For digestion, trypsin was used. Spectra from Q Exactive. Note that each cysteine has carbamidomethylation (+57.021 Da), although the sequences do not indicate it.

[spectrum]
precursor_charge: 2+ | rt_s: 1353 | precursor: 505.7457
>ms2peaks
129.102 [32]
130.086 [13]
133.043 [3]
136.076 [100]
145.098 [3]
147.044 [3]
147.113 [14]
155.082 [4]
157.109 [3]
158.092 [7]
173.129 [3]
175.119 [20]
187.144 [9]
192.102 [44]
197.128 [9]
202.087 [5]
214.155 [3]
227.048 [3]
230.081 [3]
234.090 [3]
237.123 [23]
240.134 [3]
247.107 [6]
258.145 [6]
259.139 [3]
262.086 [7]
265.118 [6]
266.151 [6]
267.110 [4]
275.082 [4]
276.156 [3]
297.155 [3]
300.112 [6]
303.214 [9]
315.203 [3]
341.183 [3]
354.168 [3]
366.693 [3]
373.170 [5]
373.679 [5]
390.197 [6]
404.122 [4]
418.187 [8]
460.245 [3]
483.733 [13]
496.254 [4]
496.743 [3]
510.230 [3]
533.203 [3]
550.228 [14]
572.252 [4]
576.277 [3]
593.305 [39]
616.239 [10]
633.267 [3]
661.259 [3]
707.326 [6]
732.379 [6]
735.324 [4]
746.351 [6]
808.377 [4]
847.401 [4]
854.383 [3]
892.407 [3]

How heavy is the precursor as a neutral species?
1009.477 Da, obtained as 2 × (m/z − 1.00728).

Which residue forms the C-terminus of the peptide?
Arginine, symbol R.

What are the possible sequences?
1. TCRPGYTR [very high]

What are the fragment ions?
136.076 immonium Y | 593.305 y5 | 237.123 internal YT-CO | 175.119 y1 | 418.187 b3 | 262.086 b2 | 158.092 y1-NH3 | 732.379 y6-NH3 | 707.326 a6 | 265.118 internal YT | 247.107 internal YT-H2O | 155.082 internal PG | 735.324 b6 | 496.254 y4 | 133.043 immonium C(cam) | 576.277 y5-NH3 | 259.139 y2-NH3 | 234.090 a2 | 157.109 y1-H2O | 366.693 y6-NH3^2+ | 892.407 y7-NH3 | 496.743 prec-H2O^2+ | 297.155 y5^2+

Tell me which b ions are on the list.
b2, b3 and b6.

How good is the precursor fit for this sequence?
Error +0.5 ppm vs. calculated m/z 505.7455.

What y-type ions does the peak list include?
y1, y4 and y5.